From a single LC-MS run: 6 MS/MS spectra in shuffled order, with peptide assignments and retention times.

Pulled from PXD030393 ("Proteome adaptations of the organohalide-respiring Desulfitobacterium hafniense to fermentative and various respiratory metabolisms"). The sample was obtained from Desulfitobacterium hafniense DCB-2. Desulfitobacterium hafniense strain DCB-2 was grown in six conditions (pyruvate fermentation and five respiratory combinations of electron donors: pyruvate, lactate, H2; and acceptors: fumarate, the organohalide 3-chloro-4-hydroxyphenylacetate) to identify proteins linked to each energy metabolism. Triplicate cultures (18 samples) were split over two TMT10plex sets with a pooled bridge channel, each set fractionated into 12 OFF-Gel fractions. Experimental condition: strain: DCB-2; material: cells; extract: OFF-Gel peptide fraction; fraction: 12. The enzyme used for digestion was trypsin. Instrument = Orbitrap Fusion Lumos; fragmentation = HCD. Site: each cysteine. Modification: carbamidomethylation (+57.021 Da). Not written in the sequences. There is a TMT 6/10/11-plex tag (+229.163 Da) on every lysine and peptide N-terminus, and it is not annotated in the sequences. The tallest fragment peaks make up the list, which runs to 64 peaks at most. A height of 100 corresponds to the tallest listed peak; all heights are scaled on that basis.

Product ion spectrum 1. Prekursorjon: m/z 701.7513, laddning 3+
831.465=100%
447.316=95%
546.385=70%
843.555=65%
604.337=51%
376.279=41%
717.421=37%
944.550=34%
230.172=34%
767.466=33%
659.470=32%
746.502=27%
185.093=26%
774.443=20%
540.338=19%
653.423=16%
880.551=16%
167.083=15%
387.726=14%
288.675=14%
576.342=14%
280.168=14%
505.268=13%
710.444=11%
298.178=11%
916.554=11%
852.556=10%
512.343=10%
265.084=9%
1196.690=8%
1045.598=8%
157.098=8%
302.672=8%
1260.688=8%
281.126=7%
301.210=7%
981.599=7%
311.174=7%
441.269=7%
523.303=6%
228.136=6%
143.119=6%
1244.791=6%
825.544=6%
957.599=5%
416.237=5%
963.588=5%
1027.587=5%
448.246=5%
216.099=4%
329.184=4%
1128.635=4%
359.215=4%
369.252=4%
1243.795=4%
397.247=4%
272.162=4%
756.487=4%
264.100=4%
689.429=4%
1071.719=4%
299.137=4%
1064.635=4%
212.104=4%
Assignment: AM[Oxidation]GVIGGITTNPSLVAK (prob. 99%)
Fragment assignments:
int GV 157.098
int PS-H2O 167.083
int PS 185.093
int NP 212.104
int TN 216.099
int IGG 228.136
cleaved tag 230.172
int GIT 272.162
int PSL-H2O 280.168
int NPS-H2O 281.126
int PSL 298.178
int NPS 299.137
b1 301.210
int GGIT 329.184
y1 376.279
int PSLV 397.247
b3-CH4SO 441.269
y2 447.316
b2 448.246
b3 505.268
b4-CH4SO 540.338
y3 546.385
a4 576.342
b4 604.337
b5-CH4SO 653.423
y4 659.470
a5 689.429
b6-CH4SO 710.444
b5 717.421
y5 746.502
b7-CH4SO 767.466
b6 774.443
y6-H2O 825.544
b7 831.465
y6 843.555
b8-CH4SO 880.551
a8 916.554
b8 944.550
y7 957.599
b9-CH4SO 981.599
b9-H2O 1027.587
b9 1045.598
b10-H2O 1128.635
b11-CH4SO 1196.690
b11 1260.688
Eluted at 94.7 min

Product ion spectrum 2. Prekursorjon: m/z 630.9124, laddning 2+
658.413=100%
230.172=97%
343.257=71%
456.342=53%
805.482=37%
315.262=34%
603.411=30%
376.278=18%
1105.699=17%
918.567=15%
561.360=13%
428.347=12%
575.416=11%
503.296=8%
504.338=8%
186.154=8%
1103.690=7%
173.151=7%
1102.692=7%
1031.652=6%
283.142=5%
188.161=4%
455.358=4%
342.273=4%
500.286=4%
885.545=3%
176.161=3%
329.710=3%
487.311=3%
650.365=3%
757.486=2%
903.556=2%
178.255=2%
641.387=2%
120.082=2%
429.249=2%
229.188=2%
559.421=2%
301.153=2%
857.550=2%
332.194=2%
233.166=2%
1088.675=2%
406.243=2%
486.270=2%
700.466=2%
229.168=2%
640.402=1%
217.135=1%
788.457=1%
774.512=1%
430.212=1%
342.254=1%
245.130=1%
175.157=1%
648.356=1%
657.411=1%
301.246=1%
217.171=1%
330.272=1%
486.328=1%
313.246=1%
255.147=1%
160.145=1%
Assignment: LIFPGQK (prob. 99%)
Fragment assignments:
immonium F 120.082
int FP-CO 217.135
cleaved tag 230.172
int FP 245.130
int PGQ 283.142
a1 315.262
y4++ 329.710
b1 343.257
y1 376.278
a2 428.347
int FPGQ 430.212
b2 456.342
y2-H2O 486.328
y2-NH3 487.311
y2 504.338
y3 561.360
a3 575.416
b3 603.411
y4-H2O 640.402
y4-NH3 641.387
y4 658.413
b4 700.466
b5 757.486
y5-NH3 788.457
y5 805.482
a6 857.550
b6 885.545
y6 918.567
Eluted at 92.0 min

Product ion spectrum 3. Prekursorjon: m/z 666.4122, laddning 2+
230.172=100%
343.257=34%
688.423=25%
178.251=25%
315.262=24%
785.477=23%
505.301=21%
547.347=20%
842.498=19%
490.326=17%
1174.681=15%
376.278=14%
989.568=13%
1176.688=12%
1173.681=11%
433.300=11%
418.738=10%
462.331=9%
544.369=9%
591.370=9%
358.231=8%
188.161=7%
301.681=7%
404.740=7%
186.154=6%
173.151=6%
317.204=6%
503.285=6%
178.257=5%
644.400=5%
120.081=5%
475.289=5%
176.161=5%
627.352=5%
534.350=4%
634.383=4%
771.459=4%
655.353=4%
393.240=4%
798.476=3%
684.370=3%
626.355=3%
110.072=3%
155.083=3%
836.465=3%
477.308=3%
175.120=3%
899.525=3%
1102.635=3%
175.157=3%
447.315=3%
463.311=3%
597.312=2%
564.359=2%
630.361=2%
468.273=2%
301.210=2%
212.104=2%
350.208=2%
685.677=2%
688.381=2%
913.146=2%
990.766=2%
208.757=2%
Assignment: LFGPPGTGK (prob. 99%)
Fragment assignments:
immonium F 120.081
int GP 155.083
cleaved tag 230.172
a1 315.262
b1 343.257
y1 376.278
y6++ 393.240
y2 433.300
a2 462.331
b2 490.326
y3 534.350
b3 547.347
y4 591.370
b4 644.400
y5 688.423
y6 785.477
b6 798.476
y7 842.498
b7 899.525
y8 989.568
Eluted at 86.3 min

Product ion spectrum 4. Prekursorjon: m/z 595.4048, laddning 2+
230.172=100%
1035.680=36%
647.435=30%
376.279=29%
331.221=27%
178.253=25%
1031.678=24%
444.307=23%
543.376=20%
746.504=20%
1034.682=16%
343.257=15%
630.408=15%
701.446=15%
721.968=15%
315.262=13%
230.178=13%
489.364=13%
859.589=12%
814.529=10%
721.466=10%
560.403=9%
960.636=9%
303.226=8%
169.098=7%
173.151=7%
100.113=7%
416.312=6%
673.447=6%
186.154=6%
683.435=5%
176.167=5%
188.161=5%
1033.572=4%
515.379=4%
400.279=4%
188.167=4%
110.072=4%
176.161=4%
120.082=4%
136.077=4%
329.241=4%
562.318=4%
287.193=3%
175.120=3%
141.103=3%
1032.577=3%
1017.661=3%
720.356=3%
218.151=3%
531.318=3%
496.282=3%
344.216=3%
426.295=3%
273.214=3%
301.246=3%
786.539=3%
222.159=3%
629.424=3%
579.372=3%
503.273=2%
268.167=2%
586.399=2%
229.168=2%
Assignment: TIVSALK (prob. 99%)
Fragment assignments:
cleaved tag 230.172
a1 303.226
b1 331.221
y1 376.279
a2 416.312
b2-H2O 426.295
b2 444.307
y2 489.364
a3 515.379
b3 543.376
y3 560.403
precursor-H2O++ 586.399
y4-H2O 629.424
b4 630.408
y4 647.435
a5 673.447
b5-H2O 683.435
b5 701.446
y5 746.504
a6 786.539
b6 814.529
y6 859.589
Eluted at 84.7 min

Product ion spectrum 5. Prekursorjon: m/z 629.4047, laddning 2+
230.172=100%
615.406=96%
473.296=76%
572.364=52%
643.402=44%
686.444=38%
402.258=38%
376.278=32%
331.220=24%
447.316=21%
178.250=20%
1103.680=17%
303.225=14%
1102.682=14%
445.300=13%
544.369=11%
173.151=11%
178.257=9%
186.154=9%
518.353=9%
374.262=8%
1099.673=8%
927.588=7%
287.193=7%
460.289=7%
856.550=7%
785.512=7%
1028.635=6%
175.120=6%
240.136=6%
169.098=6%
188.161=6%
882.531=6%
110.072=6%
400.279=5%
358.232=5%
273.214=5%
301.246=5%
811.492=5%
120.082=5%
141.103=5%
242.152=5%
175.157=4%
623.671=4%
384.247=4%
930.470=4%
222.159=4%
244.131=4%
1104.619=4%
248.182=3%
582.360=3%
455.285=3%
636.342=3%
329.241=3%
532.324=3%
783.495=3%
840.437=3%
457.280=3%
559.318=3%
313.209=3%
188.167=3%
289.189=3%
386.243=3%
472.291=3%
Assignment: TAAVAPAAK (prob. 99%)
Fragment assignments:
int AP-CO 141.103
int AP 169.098
cleaved tag 230.172
int APA 240.136
int AAV 242.152
a1 303.225
b1 331.220
a2 374.262
y1 376.278
b2-H2O 384.247
b2 402.258
a3 445.300
y2 447.316
b3-H2O 455.285
b3 473.296
y3 518.353
a4 544.369
b4 572.364
y4 615.406
b5 643.402
y5 686.444
a7 783.495
y6 785.512
b7 811.492
y7 856.550
b8 882.531
y8 927.588
Eluted at 60.8 min

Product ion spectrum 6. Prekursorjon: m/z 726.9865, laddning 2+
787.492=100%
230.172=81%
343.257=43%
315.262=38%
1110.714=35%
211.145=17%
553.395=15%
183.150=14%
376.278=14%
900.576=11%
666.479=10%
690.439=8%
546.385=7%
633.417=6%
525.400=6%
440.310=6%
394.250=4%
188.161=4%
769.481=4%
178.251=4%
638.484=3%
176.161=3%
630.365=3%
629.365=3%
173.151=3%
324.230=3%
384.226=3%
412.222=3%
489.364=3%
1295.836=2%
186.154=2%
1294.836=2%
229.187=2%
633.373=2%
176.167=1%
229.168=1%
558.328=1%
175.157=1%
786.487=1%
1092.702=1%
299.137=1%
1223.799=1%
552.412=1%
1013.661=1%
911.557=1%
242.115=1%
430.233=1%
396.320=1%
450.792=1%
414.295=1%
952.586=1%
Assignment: IPIIPGSGLK (prob. 99%)
Fragment assignments:
int PI-CO 183.150
int PI 211.145
cleaved tag 230.172
int PGS 242.115
int PGSG 299.137
a1 315.262
int PII 324.230
b1 343.257
y1 376.278
y6++ 394.250
int PGSGL 412.222
b2 440.310
y7++ 450.792
y2 489.364
a3 525.400
y3 546.385
b3 553.395
y4 633.417
a4 638.484
b4 666.479
y5 690.439
y6-H2O 769.481
y6 787.492
y7 900.576
y8 1013.661
y9-H2O 1092.702
y9 1110.714
Eluted at 103.4 min